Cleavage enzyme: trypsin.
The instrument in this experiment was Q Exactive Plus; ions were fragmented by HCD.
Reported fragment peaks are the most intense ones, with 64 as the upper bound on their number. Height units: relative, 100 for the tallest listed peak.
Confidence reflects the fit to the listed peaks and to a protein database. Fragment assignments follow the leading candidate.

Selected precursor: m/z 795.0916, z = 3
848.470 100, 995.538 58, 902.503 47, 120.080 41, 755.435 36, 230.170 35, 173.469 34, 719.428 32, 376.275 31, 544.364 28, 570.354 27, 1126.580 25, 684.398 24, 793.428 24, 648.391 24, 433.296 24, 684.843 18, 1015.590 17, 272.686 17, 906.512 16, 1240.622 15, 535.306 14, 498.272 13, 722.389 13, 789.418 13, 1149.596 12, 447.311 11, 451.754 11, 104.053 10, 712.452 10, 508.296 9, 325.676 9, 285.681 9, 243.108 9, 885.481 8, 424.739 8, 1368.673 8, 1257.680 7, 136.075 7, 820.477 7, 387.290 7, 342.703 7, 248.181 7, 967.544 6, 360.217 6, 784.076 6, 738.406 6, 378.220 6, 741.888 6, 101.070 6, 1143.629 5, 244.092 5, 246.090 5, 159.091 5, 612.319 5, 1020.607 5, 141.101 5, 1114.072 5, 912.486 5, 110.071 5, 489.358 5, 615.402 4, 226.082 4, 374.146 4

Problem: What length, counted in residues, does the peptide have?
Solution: Residue count: 16.

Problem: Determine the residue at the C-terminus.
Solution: Lysine (K)

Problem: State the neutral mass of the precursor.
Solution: (m/z − 1.00728) × 3 = 2382.253 Da.

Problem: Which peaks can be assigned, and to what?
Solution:
| m/z | ion |
|---|---|
| 101.07 | Imm-Q |
| 104.05 | Imm-M |
| 110.07 | Imm-H |
| 120.08 | Imm-F |
| 230.17 | whole tag |
| 243.11 | int(NQ) |
| 246.09 | int(MN) |
| 285.68 | y2 2+ |
| 342.70 | y3 2+ |
| 374.15 | int(MNQ) |
| 376.28 | y1 |
| 378.22 | y4 2+ |
| 451.75 | y5 2+ |
| 508.30 | y6 2+ |
| 535.31 | b3 |
| 570.35 | y2 |
| 648.39 | b4 |
| 684.40 | y3 |
| 719.43 | b5 |
| 738.41 | y4-NH3 |
| 755.44 | y4 |
| 789.42 | p-NH3 3+ |
| 820.48 | a6 |
| 848.47 | b6 |
| 885.48 | y5-NH3 |
| 902.50 | y5 |
| 967.54 | a7 |
| 995.54 | b7 |
| 1015.59 | y6 |
| 1126.58 | b8 |
| 1240.62 | b9 |
| 1257.68 | y8 |
| 1368.67 | b10 |

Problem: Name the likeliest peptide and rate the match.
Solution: [TMT6plex]-GFTLAEFMNQLFANH[Carbamidomethyl]K[TMT6plex]
P(correct): 90%